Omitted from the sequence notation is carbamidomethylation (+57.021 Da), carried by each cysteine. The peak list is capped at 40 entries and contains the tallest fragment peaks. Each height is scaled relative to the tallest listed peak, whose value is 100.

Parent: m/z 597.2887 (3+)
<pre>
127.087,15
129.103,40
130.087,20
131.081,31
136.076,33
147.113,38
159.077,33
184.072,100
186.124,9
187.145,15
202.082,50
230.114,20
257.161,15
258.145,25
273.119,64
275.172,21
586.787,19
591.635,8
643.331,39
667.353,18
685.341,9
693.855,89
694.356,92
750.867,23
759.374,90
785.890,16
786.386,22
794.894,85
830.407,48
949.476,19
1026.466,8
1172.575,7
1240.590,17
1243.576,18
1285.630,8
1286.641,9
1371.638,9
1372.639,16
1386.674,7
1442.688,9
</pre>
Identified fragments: 129.103 is y1-H2O; 130.087 is y1-NH3; 136.076 is Imm-Y; 147.113 is y1; 184.072 is b2-H2O; 202.082 is b2; 257.161 is y2-H2O; 258.145 is y2-NH3; 273.119 is b3; 275.172 is y2; 586.787 is y9++; 643.331 is y10++; 685.341 is y11-NH3++; 693.855 is y11++; 694.356 is y11++ 13C; 750.867 is y12-NH3++; 759.374 is y12++; 785.890 is y13-H2O++; 786.386 is y13-NH3++; 794.894 is y13++; 830.407 is y14++; 1172.575 is y9
Putative peptide: [Carbamyl]-SAAMTLNERFTSYQK, probability 99%
Modifications: carbamylation on the N-terminus
Elemental formula: C76H120N22O26S
Calculated monoisotopic mass: 1788.8465 Da
Matched intensity: 78%
Measured neutral mass: 1788.844 Da

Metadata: The specimen is from Homo sapiens. Recorded for this sample: strain: U2OS; treatment: hydroxyurea; time: 2 h; extract: His10-SUMO-2 conjugate purification (denaturing). The peptides result from digestion with trypsin. Peptides were fragmented with HCD.